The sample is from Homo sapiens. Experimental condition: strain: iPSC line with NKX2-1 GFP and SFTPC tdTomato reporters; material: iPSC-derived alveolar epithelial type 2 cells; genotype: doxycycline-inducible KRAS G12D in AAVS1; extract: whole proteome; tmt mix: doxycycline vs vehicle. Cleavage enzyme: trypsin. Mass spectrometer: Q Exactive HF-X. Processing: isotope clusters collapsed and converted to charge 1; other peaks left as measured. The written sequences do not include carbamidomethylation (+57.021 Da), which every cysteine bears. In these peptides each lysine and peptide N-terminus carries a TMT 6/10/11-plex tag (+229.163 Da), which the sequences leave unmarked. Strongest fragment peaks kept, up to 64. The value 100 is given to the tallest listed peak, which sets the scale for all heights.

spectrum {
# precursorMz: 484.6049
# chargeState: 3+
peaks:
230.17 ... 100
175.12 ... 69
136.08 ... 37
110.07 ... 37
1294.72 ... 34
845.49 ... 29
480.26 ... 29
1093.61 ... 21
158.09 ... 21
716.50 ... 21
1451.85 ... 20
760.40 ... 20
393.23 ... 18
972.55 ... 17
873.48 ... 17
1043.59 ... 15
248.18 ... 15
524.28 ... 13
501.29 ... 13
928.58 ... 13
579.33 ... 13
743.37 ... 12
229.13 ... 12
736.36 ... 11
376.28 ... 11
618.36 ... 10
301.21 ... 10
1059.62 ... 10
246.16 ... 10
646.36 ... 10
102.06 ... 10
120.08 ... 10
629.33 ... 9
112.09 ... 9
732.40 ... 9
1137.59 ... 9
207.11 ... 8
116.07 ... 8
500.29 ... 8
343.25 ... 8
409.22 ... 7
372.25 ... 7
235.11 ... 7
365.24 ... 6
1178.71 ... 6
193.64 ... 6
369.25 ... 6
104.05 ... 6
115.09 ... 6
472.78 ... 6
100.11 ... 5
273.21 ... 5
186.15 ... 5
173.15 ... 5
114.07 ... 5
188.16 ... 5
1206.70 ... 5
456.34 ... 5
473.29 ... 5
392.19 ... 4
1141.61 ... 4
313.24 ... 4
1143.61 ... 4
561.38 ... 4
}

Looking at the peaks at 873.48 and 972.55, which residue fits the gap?
The gap comes to 99.07. The residue that fits is valine (V), residue mass 99.07.

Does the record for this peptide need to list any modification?
No, none.

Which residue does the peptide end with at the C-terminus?
Arginine [R].

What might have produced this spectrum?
{"RMENLVAYAR": 0.99}

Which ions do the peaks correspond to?
102.06 (imm. E) | 104.05 (imm. M) | 112.09 (imm. R-NH3) | 136.08 (imm. Y) | 158.09 (y1-NH3) | 175.12 (y1) | 193.64 (b1++) | 229.13 (y2-NH3) | 230.17 (cleaved tag) | 246.16 (y2) | 392.19 (y3-NH3) | 409.22 (y3) | 480.26 (y4) | 500.29 (b2-NH3) | 579.33 (y5) | 618.36 (a3) | 629.33 (b3-NH3) | 646.36 (b3) | 732.40 (a4) | 743.37 (b4-NH3) | 760.40 (b4) | 845.49 (a5) | 873.48 (b5) | 972.55 (b6) | 1043.59 (b7)